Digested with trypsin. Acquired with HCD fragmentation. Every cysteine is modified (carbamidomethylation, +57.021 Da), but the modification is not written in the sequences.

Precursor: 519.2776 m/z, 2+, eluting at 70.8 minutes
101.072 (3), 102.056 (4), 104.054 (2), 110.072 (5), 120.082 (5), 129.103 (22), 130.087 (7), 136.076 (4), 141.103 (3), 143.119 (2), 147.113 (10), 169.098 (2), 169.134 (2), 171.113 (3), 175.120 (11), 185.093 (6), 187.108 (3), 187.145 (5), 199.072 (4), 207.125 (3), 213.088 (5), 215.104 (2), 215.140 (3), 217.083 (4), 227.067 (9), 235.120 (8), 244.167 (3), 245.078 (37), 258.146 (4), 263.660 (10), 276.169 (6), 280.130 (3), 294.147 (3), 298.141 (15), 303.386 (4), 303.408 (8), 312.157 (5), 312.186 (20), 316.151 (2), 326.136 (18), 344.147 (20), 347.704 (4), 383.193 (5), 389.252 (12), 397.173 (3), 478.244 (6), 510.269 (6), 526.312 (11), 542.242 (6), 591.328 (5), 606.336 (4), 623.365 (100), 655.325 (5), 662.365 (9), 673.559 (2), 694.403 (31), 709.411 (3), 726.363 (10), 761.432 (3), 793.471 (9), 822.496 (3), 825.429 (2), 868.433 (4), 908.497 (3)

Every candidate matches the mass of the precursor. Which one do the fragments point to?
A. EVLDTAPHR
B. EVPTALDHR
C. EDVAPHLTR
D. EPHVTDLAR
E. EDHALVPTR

EDVAPHLTR, labeled C. Matched b and y ions per candidate: 3 for A, 3 for B, 13 for C, 2 for D and 5 for E.

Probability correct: 99%
Annotation:
ion	m/z
y1 +R	175.12
y2 +T	276.17
y3 +L	389.25
y4 +H	526.31
y4++	263.66
y5 +P	623.37
y5++	312.19
y6 +A	694.40
y6++	347.70
y7 +V	793.47
y8 +D	908.50
b2 +ED	245.08
b3 +V	344.15
y5-NH3	606.34
b2-H2O	227.07
b3-H2O	326.14
b4-H2O	397.17
a1	102.06
a2	217.08
a3	316.15
precursor-H2O++	510.27
internal AP-CO	141.10
internal VA-CO	143.12
internal AP	169.10
internal VA	171.11
internal DV-CO	187.11
internal LT-CO	187.15
internal PH-CO	207.13
internal DV	215.10
internal LT	215.14
internal PH	235.12
internal DVAP	383.19
H immonium	110.07